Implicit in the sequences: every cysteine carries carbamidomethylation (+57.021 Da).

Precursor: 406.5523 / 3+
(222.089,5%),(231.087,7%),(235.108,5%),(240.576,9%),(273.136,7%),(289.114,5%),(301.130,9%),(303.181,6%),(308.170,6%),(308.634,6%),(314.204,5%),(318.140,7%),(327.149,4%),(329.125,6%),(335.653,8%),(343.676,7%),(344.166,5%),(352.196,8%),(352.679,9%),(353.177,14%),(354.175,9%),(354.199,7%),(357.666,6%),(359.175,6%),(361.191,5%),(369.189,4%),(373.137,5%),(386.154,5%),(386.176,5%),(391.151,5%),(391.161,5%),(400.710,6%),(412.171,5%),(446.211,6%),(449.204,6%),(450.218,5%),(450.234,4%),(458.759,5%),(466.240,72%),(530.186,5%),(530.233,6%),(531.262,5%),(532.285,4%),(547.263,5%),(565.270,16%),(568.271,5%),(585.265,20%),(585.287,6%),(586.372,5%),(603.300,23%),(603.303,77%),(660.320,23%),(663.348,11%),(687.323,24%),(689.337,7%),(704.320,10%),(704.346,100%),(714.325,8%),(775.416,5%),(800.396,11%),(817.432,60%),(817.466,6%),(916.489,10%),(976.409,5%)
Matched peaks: {"y2 +QR": 303.181, "y3 +Y": 466.240, "y4 +H": 603.300, "y5 +T": 704.346, "y5²⁺": 352.679, "y6 +I": 817.432, "y7 +V": 916.489, "y7²⁺": 458.759, "y4-H2O": 585.287, "y5-NH3": 687.323, "y5-H2O²⁺": 343.676, "y5-NH3²⁺": 344.166, "y6-NH3": 800.396, "y6-NH3²⁺": 400.710, "y7-NH3²⁺": 450.234, "internal HY-CO": 273.136, "internal HY": 301.130, "internal ITH": 352.196, "internal THYQ": 530.233}
Ranking:
- GMLVITHYQR: near certain, 99%
Formula: C54H88N16O14S; Monoisotopic mass: 1216.6387 Da; Precursor mass error: -2.9 ppm; Explained intensity: 50%; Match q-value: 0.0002; Organism: Caulobacter vibrioides; Precursor neutral mass: 1216.635 Da; Stretches of unproven order: G1-L3, Q9-R10

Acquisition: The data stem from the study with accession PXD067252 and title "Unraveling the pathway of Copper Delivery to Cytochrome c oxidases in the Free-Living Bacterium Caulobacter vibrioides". Material from Caulobacter vibrioides NA1000 was analysed. The sample: strain: NA1000; material: whole cells. enzyme=trypsin. Mass spectrometer: timsTOF Pro.